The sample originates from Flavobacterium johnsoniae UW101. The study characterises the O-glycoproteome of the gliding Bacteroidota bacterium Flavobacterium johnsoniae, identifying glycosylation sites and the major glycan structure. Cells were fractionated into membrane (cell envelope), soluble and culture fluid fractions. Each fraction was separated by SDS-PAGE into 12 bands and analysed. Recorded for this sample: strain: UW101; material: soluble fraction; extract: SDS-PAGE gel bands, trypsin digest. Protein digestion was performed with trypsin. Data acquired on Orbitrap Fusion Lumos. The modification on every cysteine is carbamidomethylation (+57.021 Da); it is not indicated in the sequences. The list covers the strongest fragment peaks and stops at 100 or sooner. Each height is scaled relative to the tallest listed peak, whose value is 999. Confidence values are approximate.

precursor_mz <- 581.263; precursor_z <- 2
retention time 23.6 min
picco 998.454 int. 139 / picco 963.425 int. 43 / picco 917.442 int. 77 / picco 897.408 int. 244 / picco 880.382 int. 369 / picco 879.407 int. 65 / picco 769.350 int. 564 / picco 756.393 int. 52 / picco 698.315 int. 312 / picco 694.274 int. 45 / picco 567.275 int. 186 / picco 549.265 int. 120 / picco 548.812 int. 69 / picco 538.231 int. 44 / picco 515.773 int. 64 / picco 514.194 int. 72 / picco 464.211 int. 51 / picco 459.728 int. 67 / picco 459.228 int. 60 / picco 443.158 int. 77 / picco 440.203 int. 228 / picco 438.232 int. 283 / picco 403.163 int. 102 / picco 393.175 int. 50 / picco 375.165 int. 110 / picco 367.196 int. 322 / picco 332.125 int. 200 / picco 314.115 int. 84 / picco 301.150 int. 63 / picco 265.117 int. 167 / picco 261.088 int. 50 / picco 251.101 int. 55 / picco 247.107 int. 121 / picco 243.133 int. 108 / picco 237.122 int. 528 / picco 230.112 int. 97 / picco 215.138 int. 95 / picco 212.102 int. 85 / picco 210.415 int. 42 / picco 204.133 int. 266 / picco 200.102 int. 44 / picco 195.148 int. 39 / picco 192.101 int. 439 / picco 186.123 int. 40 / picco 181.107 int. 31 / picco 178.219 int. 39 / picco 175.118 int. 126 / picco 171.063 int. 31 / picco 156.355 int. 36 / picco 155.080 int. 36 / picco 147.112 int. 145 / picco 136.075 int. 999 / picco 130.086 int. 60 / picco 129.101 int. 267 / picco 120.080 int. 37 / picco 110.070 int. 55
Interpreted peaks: 147.11 -> y1 | 204.13 -> y2 | 367.20 -> y3 | 438.23 -> y4 | 567.28 -> y5 | 698.32 -> y6 | 769.35 -> y7 | 897.41 -> y8 | 998.45 -> y9 | 265.12 -> b2 | 393.18 -> b3 | 464.21 -> b4 | 129.10 -> y1-H2O | 130.09 -> y1-NH3 | 186.12 -> y2-H2O | 549.27 -> y5-H2O | 880.38 -> y8-NH3 | 440.20 -> y8-H2O++ | 247.11 -> b2-H2O | 375.17 -> b3-H2O | 237.12 -> a2 | 200.10 -> int(QA) | 212.10 -> int(TQ-H2O) | 230.11 -> int(TQ) | 261.09 -> int(ME) | 301.15 -> int(TQA) | 314.12 -> int(AME-H2O) | 332.13 -> int(AME) | 403.16 -> int(AMEA) | 136.08 -> immonium Y
Sequence: YTQAMEAYGK
Chance of being right: 0.99
Modified residues: none; Theoretical neutral mass: 1160.5172 Da; Explained intensity: 77%; Bonds covered: 9 of 9; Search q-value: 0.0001; Protein match: Tetratricopeptide TPR_2 repeat protein (Fjoh_2246, A5FHQ3); Taxon: Flavobacterium johnsoniae; Measured neutral mass: 1160.511 Da